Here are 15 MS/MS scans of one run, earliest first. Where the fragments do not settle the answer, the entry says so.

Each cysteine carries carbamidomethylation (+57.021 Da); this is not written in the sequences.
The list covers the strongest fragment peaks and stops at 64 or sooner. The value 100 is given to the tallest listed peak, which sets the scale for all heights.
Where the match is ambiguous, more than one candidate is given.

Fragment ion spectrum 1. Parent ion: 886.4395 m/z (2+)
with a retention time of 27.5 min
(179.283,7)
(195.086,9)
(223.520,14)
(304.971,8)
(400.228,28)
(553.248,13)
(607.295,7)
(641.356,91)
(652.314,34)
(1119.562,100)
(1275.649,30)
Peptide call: WATHGVPNAVNSHPQR with an M+1 precursor (probable, 90%)
Neutral mass: 1770.864 Da (M+1 peak)
Identified fragments: {"y3 +PQR": 400.228, "y10": 1119.562, "y12 +GV": 1275.649, "b5": 553.248, "b6 +V": 652.314, "y5-NH3": 607.295, "internal HG": 195.086}

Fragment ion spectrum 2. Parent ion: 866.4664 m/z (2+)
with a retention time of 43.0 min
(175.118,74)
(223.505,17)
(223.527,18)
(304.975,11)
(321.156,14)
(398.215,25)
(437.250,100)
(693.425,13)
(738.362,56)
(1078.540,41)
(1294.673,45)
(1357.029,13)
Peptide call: LFHVRPVTQTDVYR with an M+1 precursor (probable, 90%)
Neutral mass: 1730.918 Da (M+1 peak)
Identified fragments: {"y1 +R": 175.118, "y3 +VY": 437.250, "y9": 1078.540, "b3 +LFH": 398.215, "b11": 1294.673, "y2-NH3": 321.156}

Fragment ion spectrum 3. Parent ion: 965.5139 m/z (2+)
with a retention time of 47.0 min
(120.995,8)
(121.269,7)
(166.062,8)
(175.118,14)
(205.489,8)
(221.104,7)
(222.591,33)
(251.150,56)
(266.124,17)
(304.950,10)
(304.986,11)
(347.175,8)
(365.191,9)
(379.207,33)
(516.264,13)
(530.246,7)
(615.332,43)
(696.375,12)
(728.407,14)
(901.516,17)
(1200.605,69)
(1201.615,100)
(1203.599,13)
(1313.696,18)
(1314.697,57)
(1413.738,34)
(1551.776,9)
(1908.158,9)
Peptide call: IHQHVLPQGQGMLSGIGR with an M+2 precursor (probable, 90%)
Neutral mass: 1929.013 Da (M+2 peak)
Identified fragments: {"y1 +R": 175.118, "y12": 1200.605, "y13 +L": 1313.696, "b2 +IH": 251.150, "b3 +Q": 379.207, "b4 +H": 516.264, "b5 +V": 615.332, "b6 +L": 728.407, "internal HQ": 266.124, "internal QHV": 365.191, "y12 isotope": 1201.615, "y13 isotope": 1314.697}

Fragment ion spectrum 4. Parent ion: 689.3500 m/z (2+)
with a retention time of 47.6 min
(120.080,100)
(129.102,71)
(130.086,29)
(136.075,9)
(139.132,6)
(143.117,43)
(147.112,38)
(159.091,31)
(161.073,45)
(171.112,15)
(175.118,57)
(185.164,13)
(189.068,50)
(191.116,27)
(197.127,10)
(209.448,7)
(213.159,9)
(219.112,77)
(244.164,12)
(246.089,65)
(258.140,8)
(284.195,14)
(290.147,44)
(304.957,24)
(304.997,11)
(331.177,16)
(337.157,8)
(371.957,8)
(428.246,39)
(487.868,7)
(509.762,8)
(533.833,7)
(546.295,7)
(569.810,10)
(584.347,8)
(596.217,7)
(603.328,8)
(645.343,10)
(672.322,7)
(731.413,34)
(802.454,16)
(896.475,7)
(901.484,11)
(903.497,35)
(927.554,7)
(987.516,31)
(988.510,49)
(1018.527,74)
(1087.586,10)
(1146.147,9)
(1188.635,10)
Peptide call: GMGLDTAFRPPSK with an M+1 precursor (secure, 99%)
Neutral mass: 1376.685 Da (M+1 peak)
Identified fragments: {"y1 +K": 147.112, "y4 +PPS": 428.246, "y5 +R": 584.347, "y6 +F": 731.413, "y7 +A": 802.454, "y8 +T": 903.497, "y9 +D": 1018.527, "y9++": 509.762, "y11 +GL": 1188.635, "b2 +GM": 189.068, "b3 +G": 246.089, "y1-H2O": 129.102, "y1-NH3": 130.086, "a2": 161.073, "internal GL-CO": 143.117, "internal GL": 171.112, "internal AF-CO": 191.116, "internal AF": 219.112, "immonium F": 120.080}

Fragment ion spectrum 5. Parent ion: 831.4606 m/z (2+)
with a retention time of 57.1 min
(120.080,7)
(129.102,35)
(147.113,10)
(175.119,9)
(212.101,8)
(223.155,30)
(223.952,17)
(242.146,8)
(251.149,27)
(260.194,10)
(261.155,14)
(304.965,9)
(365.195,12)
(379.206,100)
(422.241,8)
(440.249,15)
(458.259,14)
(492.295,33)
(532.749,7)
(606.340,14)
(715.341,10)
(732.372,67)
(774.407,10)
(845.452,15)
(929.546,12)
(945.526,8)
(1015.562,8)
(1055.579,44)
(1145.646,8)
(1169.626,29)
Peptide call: LQHINPLLPTCLNK with an M+1 precursor (secure, 99%)
Neutral mass: 1660.907 Da (M+1 peak)
Identified fragments: {"y1 +K": 147.113, "y2 +N": 261.155, "y6": 732.372, "y7 +L": 845.452, "y9 +PL": 1055.579, "y10 +N": 1169.626, "y13++ +QHI": 774.407, "b2 +LQ": 242.146, "b3 +H": 379.206, "b4 +I": 492.295, "b5 +N": 606.340, "b8 +PLL": 929.546, "y1-H2O": 129.102, "y6-NH3": 715.341, "internal NP": 212.101, "internal HI-CO": 223.155, "internal HI": 251.149}

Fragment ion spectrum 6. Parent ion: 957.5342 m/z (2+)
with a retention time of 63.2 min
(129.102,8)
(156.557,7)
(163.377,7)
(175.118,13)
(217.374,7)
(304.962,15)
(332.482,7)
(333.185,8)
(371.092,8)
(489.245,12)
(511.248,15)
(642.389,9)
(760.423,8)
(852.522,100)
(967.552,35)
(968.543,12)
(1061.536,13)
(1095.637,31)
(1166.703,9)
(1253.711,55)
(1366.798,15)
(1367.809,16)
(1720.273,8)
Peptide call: GTSSTILSAKDPLPVIASR with an M+1 precursor (secure, 99%)
Neutral mass: 1913.054 Da (M+1 peak)
Identified fragments: {"y1 +R": 175.118, "y3 +AS": 333.185, "y6 +PVI": 642.389, "y8 +PL": 852.522, "y9 +D": 967.552, "y10 +K": 1095.637, "y12 +SA": 1253.711, "y13 +L": 1366.798, "b11": 1061.536, "y13 isotope": 1367.809}

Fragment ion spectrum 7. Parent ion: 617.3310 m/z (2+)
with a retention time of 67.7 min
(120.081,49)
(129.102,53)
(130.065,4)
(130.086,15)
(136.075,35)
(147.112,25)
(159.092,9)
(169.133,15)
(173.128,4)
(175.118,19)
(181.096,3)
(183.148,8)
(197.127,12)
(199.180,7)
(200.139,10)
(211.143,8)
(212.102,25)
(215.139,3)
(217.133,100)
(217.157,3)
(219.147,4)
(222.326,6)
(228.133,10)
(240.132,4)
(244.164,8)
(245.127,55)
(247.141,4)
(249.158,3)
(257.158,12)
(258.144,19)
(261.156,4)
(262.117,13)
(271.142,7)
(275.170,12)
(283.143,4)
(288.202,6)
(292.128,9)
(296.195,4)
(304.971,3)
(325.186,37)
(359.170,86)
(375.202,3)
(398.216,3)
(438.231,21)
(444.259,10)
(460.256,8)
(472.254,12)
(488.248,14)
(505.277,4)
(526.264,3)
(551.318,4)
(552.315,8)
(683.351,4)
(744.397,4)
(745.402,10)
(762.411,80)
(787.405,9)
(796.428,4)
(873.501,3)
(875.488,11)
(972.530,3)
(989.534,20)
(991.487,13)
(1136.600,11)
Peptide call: PFNLPNLYQK (secure, 99%)
Neutral mass: 1232.647 Da
Identified fragments: {"y1 +K": 147.112, "y2 +Q": 275.170, "y3 +Y": 438.231, "y4 +L": 551.318, "y6 +PN": 762.411, "y7 +L": 875.488, "y8 +N": 989.534, "y9 +F": 1136.600, "b2 +PF": 245.127, "b3 +N": 359.170, "b4 +L": 472.254, "b6 +PN": 683.351, "b7 +L": 796.428, "y1-H2O": 129.102, "y1-NH3": 130.086, "y2-H2O": 257.158, "y2-NH3": 258.144, "a2": 217.133, "a4": 444.259, "internal LP-CO": 183.148, "internal NL-CO": 200.139, "internal LP": 211.143, "internal PN": 212.102, "internal NL": 228.133, "internal FN": 262.117, "internal YQ": 292.128, "internal NLP": 325.186, "internal FNL": 375.202, "internal PNLY": 488.248, "immonium F": 120.081, "immonium Y": 136.075}

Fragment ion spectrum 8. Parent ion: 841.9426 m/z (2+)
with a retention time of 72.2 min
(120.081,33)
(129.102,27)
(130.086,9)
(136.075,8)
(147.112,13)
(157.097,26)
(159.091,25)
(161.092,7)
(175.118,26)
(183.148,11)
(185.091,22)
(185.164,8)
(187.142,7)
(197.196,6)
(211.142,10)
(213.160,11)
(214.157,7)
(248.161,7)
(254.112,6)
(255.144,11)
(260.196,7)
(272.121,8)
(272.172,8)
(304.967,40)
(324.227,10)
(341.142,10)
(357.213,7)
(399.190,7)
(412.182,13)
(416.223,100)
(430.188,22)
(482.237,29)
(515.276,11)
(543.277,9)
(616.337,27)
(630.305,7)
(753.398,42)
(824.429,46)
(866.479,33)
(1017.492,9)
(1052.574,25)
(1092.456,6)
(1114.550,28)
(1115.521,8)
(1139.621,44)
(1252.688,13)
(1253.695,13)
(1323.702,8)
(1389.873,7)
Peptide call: SPSSALSSVLHSIPSGR with an M+1 precursor (secure, 99%)
Neutral mass: 1681.871 Da (M+1 peak)
Identified fragments: {"y1 +R": 175.118, "y4 +PSG": 416.223, "y6 +SI": 616.337, "y7 +H": 753.398, "y8 +L": 866.479, "y10 +SV": 1052.574, "y11 +S": 1139.621, "y12 +L": 1252.688, "b2 +SP": 185.091, "b3 +S": 272.121, "b5 +SA": 430.188, "b6 +L": 543.277, "b7 +S": 630.305, "y4-NH3": 399.190, "b3-H2O": 254.112, "b4-H2O": 341.142, "b5-H2O": 412.182, "a2": 157.097, "a6": 515.276, "internal IP-CO": 183.148, "internal VL-CO": 185.164, "internal IP": 211.142, "internal VL": 213.160, "y12 isotope": 1253.695}

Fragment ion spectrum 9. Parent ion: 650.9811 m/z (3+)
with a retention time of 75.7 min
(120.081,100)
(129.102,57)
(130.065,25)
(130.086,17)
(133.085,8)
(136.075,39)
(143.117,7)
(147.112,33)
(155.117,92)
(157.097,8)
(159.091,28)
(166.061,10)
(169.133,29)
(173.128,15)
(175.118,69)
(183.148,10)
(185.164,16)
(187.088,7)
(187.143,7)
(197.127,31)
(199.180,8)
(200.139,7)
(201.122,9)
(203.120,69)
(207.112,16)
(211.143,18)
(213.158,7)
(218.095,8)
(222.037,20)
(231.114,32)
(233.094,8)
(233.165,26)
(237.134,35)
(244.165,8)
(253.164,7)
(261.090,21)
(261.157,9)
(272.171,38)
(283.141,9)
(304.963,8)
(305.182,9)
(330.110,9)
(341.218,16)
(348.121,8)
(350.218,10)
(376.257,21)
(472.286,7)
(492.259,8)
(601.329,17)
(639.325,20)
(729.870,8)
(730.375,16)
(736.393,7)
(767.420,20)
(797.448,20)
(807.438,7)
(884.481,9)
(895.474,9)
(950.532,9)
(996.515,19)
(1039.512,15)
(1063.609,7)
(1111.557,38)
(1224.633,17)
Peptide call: VMMESFIDTQKFSVMR with an M+2 precursor (secure, 99%)
Neutral mass: 1949.921 Da (M+2 peak)
Identified fragments: {"y1 +R": 175.118, "y3++ +VM": 203.120, "y4 +S": 492.259, "y5 +F": 639.325, "y6 +K": 767.420, "y7 +Q": 895.474, "y8 +T": 996.515, "y9 +D": 1111.557, "y10 +I": 1224.633, "y12++ +SF": 729.870, "b2 +VM": 231.114, "internal MES-H2O": 330.110, "internal MES": 348.121, "immonium F": 120.081, "y12++ isotope": 730.375}

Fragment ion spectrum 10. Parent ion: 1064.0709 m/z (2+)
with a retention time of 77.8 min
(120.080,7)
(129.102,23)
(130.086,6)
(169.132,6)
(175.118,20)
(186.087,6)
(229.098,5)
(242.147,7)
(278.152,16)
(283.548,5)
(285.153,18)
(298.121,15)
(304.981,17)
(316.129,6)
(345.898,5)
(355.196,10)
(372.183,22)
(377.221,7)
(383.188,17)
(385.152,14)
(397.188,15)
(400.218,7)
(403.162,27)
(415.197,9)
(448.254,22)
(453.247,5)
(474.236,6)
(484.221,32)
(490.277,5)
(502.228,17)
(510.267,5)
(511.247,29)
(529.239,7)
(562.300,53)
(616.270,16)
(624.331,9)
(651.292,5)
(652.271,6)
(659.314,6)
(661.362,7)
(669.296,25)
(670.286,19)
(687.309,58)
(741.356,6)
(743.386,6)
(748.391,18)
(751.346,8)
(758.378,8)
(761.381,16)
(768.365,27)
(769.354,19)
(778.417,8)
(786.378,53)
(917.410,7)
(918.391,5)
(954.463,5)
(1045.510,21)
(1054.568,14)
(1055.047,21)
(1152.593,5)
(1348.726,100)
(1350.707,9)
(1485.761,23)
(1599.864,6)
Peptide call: QGTLQIHPVVVTSFEIAMR with an M+1 precursor (probable, 90%)
Neutral mass: 2126.127 Da (M+1 peak)
Identified fragments: {"y1 +R": 175.118, "y4 +IAM": 490.277, "y8": 954.463, "y10 +VV": 1152.593, "y12 +PV": 1348.726, "y13 +H": 1485.761, "y13++": 743.386, "b2 +QG": 186.087, "b4 +TL": 400.218, "b7 +QIH": 778.417, "y6-H2O": 748.391, "b4-NH3": 383.188, "b5-H2O": 510.267, "b5-NH3": 511.247, "b6-NH3": 624.331, "b7-NH3": 761.381, "parent-H2O++": 1054.568, "parent-NH3++": 1055.047, "immonium F": 120.080}

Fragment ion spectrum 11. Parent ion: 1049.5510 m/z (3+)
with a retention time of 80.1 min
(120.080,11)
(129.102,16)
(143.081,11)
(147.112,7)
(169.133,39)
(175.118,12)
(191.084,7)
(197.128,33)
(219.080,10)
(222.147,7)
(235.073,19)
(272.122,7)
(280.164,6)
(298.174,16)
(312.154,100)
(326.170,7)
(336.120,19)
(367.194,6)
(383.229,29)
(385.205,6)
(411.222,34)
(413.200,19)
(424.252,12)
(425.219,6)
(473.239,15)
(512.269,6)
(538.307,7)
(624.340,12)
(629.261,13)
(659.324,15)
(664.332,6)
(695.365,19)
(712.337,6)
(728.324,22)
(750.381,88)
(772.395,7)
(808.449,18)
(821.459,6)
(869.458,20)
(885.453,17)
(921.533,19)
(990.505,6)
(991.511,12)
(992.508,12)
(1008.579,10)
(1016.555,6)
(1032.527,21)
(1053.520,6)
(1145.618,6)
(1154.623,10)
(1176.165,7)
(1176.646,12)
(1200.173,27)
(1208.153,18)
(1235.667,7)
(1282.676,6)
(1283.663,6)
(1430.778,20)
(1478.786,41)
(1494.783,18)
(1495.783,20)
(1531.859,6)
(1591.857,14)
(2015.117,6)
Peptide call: SM(ox)TPVDVPVTSPAAAILPVHIYPLPQQMR with an M+2 precursor (probable, 90%)
Neutral mass: 3145.631 Da (M+2 peak)
Identified fragments: {"y1 +R": 175.118, "y5": 659.324, "y6 +L": 772.395, "y7 +P": 869.458, "y8 +Y": 1032.527, "y9 +I": 1145.618, "y10 +H": 1282.676, "y12 +PV": 1478.786, "y13 +L": 1591.857, "y18": 2015.117, "y22++": 1200.173, "b2 +SM(ox)": 235.073, "b3 +T": 336.120, "b3-CH4SO": 272.122, "b6-H2O": 629.261, "b7-H2O": 728.324, "b20-H2O++": 991.511, "internal TPV-H2O": 280.164, "internal TPV": 298.174, "internal PVD": 312.154, "internal PVTS": 385.205, "internal PVDV": 411.222, "internal TPVD": 413.200, "internal PAAAI": 424.252}

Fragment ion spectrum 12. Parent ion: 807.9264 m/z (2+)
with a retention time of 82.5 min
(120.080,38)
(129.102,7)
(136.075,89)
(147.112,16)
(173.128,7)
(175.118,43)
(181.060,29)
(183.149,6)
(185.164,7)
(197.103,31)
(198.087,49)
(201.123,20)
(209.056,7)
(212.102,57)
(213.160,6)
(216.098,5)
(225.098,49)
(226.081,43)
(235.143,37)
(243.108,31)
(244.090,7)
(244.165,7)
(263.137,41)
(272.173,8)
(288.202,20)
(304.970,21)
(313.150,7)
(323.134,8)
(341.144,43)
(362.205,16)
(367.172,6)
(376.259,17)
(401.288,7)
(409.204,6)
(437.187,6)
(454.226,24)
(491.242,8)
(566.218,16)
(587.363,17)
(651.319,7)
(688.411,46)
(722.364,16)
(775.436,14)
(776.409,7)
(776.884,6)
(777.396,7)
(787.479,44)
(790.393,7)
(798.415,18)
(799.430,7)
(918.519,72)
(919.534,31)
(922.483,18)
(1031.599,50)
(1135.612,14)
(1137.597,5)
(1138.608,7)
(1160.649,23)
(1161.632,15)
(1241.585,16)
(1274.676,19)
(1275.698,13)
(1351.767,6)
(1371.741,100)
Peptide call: QNPNELMVTWILR with an M+1 precursor (secure, 99%)
Neutral mass: 1613.838 Da (M+1 peak)
Identified fragments: {"y1 +R": 175.118, "y2 +L": 288.202, "y3 +I": 401.288, "y4 +W": 587.363, "y5 +T": 688.411, "y6 +V": 787.479, "y7 +M": 918.519, "y8 +L": 1031.599, "y9 +E": 1160.649, "y10 +N": 1274.676, "y11 +P": 1371.741, "b2 +QN": 243.108, "b2-H2O": 225.098, "b2-NH3": 226.081, "b3-NH3": 323.134, "b5-NH3": 566.218, "parent-H2O++": 798.415, "internal VT-CO": 173.128, "internal VT": 201.123, "internal NP": 212.102, "internal NE-CO": 216.098, "internal NE": 244.090, "internal PNE": 341.144, "internal PNEL": 454.226}

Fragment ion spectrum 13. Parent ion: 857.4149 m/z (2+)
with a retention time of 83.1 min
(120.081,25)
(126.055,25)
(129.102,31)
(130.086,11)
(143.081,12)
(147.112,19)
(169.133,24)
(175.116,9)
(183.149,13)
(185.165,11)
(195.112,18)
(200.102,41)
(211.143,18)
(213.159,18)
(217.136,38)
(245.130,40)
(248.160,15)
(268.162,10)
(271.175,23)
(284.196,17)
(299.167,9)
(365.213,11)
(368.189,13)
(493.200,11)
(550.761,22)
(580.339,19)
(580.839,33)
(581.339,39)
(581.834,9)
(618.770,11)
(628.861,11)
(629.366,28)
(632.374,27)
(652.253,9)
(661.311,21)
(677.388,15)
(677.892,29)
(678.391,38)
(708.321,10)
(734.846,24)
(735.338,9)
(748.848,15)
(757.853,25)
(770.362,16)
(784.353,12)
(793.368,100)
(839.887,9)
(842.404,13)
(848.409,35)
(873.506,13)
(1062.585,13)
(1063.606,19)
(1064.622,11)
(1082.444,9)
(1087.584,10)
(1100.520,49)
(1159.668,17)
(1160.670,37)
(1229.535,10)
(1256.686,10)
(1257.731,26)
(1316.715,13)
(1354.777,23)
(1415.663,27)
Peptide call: AAGVSVEPFWPGLFAK + a calcium ion in place of two protons (+37.947 Da) (site open) (uncertain, 40%)
Neutral mass: 1712.815 Da
Identified fragments: {"y1 +K": 147.112, "y3 +FA": 365.213, "y6 +PGL": 632.374, "y9 +PFW": 1062.585, "y12 +SVE(ca)": 1415.663, "b2 +AA": 143.081, "b3 +G": 200.102, "b4 +V": 299.167, "b7 +SVE(ca)": 652.253, "b10 +PFW": 1082.444, "y1-H2O": 129.102, "y1-NH3": 130.086, "b5-H2O": 368.189, "a4": 271.175, "parent-H2O++": 848.409, "immonium F": 120.081}

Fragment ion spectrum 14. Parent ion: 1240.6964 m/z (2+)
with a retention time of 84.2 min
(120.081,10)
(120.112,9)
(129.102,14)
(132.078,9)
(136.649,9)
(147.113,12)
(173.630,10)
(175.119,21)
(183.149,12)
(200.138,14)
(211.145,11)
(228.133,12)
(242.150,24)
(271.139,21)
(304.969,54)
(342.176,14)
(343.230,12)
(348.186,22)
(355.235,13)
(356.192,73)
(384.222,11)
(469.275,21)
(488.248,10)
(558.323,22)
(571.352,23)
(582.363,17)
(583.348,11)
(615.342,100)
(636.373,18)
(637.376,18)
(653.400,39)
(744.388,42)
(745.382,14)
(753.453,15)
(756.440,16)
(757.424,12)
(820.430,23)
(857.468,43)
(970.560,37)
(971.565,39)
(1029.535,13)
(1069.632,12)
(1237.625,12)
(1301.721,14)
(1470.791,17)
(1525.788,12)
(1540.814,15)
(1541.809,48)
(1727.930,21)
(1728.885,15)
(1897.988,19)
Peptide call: NLQLLAVSVASQN(deam)AVLLEGPIGSGK with an M+1 precursor (uncertain, 55%); NLQLLAVSVASQNAVLLEGPIGSGK with an M+2 precursor (outside chance, 20%); NLQLLAVSVASQ(deam)NAVLLEGPIGSGK with an M+1 precursor (outside chance, 15%)
The 1 Da shift has two readings: isotope or deamidation.
Neutral mass: 2479.378 Da (M+1 peak)
Identified fragments (best match): {"y1 +K": 147.113, "y4 +GSG": 348.186, "y6 +PI": 558.323, "y7 +G": 615.342, "y8 +E": 744.388, "y9 +L": 857.468, "y10 +L": 970.560, "y11 +V": 1069.632, "y15": 1470.791, "y16 +A": 1541.809, "y18 +SV": 1727.930, "y20 +AV": 1897.988, "b2 +NL": 228.133, "b3 +Q": 356.192, "b4 +L": 469.275, "b5 +L": 582.363, "b6 +A": 653.400, "y1-H2O": 129.102, "b6-NH3": 636.373, "a2": 200.138, "internal PI-CO": 183.149, "internal PI": 211.145, "internal LQ": 242.150, "internal LQL": 355.235, "b6-NH3 isotope": 637.376, "y10 isotope": 971.565}

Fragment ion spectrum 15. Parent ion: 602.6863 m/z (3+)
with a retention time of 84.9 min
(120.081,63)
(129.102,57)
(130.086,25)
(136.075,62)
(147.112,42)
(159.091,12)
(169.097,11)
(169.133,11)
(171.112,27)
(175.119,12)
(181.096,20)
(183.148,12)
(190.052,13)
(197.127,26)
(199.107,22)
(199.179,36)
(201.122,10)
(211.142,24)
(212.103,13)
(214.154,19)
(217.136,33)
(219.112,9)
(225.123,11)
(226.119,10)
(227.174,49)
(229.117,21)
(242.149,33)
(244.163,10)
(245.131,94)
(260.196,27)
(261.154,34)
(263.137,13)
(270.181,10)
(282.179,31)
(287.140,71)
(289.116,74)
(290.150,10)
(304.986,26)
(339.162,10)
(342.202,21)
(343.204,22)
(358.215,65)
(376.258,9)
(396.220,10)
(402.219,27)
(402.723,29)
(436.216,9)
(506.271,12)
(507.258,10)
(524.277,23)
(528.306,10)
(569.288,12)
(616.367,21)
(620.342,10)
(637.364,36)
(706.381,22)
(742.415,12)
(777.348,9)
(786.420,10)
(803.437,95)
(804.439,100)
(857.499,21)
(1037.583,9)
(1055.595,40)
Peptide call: QLNPALIPTLQELLNK with an M+1 precursor (secure, 99%)
Neutral mass: 1805.037 Da (M+1 peak)
Identified fragments: {"y1 +K": 147.112, "y2 +N": 261.154, "y4++ +LL": 244.163, "y5 +E": 616.367, "y7 +LQ": 857.499, "y9 +PT": 1055.595, "y9++": 528.306, "b2 +QL": 242.149, "b5 +NPA": 524.277, "b6 +L": 637.364, "y1-H2O": 129.102, "y1-NH3": 130.086, "y9-H2O": 1037.583, "b2-NH3": 225.123, "b3-NH3": 339.162, "b4-NH3": 436.216, "b5-H2O": 506.271, "b5-NH3": 507.258, "b6-NH3": 620.342, "a2": 214.154, "internal PAL": 282.179, "internal LNPA": 396.220, "internal PTLQE": 569.288}

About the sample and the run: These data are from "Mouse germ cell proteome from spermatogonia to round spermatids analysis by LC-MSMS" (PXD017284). The sample comes from Mus musculus. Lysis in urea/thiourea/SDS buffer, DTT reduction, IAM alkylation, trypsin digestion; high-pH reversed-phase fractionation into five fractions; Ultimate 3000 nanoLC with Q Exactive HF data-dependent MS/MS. Sample details: material: male germ cells; fraction: fraction 5. Digestion protease: trypsin. Mass spectrometer: Q Exactive HF. Fragmentation method: HCD.